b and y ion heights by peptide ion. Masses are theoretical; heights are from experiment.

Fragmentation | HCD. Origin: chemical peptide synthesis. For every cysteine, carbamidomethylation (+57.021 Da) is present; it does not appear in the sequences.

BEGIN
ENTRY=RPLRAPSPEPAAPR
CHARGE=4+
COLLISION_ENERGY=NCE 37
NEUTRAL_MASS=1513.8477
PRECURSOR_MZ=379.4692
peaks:
1. 175.12, 0.41 = y1+
2. 175.12, 0.41 = b4+++
3. 256.15, 0.16 = y5++
4. 262.18, 0.12 = b4++
5. 272.17, 0.21 = y2+
6. 297.70, 0.14 = b5++
7. 343.21, 0.27 = y3+
8. 346.22, 0.09 = b6++
9. 389.74, 1.00 = b7++
10. 414.25, 0.50 = y4+
11. 502.79, 0.24 = b9++
12. 511.30, 0.51 = y5+
13. 594.38, 0.05 = b5+
14. 622.35, 0.12 = b12++
END

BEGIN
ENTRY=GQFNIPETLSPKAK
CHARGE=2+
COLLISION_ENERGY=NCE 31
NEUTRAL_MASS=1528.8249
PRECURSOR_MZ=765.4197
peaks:
1. 147.11, 0.01 = y1+
2. 186.09, 0.24 = b2+
3. 218.15, 0.02 = y2+
4. 333.16, 0.06 = b3+
5. 346.24, 0.01 = y3+
6. 443.30, 0.18 = y4+
7. 447.20, 0.10 = b4+
8. 485.78, 0.05 = y9++
9. 530.33, 0.08 = y5+
10. 542.32, 0.01 = y10++
11. 560.28, 0.15 = b5+
12. 599.35, 0.01 = y11++
13. 643.41, 0.02 = y6+
14. 657.34, 0.01 = b6+
15. 672.88, 0.03 = y12++
16. 736.91, 0.01 = y13++
17. 744.46, 0.05 = y7+
18. 873.50, 0.03 = y8+
19. 887.43, 0.01 = b8+
20. 970.56, 1.00 = y9+
21. 1000.51, 0.01 = b9+
22. 1083.64, 0.07 = y10+
23. 1197.68, 0.07 = y11+
24. 1344.75, 0.05 = y12+
25. 1383.73, 0.01 = b13+
END

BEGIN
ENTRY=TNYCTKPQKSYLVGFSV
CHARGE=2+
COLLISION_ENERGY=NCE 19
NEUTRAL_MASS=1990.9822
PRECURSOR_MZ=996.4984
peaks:
1. 216.10, 0.08 = b2+
2. 379.16, 0.10 = b3+
3. 508.28, 0.18 = y5+
4. 539.19, 0.09 = b4+
5. 640.24, 0.14 = b5+
6. 742.86, 0.13 = b12++
7. 768.33, 0.17 = b6+
8. 792.40, 0.95 = b13++
9. 807.42, 0.08 = y14++
10. 820.91, 0.16 = b14++
11. 888.95, 0.23 = y15++
12. 894.44, 1.00 = b15++
13. 937.96, 0.60 = b16++
14. 1121.54, 0.13 = b9+
15. 1224.66, 0.34 = y11+
16. 1484.72, 0.21 = b12+
17. 1583.79, 0.10 = b13+
END